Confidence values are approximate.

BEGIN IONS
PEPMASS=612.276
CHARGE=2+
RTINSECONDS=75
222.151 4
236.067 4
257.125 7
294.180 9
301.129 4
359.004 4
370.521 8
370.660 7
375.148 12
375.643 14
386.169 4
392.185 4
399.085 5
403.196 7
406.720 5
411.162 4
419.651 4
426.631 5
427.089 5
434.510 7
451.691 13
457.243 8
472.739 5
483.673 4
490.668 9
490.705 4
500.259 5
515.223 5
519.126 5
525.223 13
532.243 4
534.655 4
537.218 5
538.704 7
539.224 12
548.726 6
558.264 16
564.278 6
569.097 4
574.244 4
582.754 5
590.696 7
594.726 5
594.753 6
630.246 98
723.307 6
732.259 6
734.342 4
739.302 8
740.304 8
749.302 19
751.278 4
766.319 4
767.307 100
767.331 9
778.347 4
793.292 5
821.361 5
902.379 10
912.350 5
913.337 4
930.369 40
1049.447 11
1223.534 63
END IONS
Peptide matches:
1. RDNEDHYFK (confidence 0.99)
PTMs: none
Molecular formula: C53H74N16O18
Calculated monoisotopic mass: 1222.5367 Da
Bonds covered: 5 of 8
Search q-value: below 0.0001
Measured neutral mass: 1222.537 Da
Residues the ladder does not order: R1-E4
Peaks accounted for: [(767.307, "b6"), (630.246, "b5"), (930.369, "b7"), (749.302, "b6-H2O"), (375.643, "b6-NH3++"), (525.223, "y8-H2O++"), (539.224, "b8++"), (375.148, "b6-H2O++"), (1049.447, "y8-H2O"), (902.379, "a7"), (294.180, "y2"), (457.243, "y3"), (912.350, "b7-H2O"), (515.223, "b4"), (301.129, "HY internal"), (913.337, "b7-NH3")]

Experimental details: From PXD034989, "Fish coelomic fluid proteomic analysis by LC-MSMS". Digestion: trypsin. Instrument = timsTOF Pro.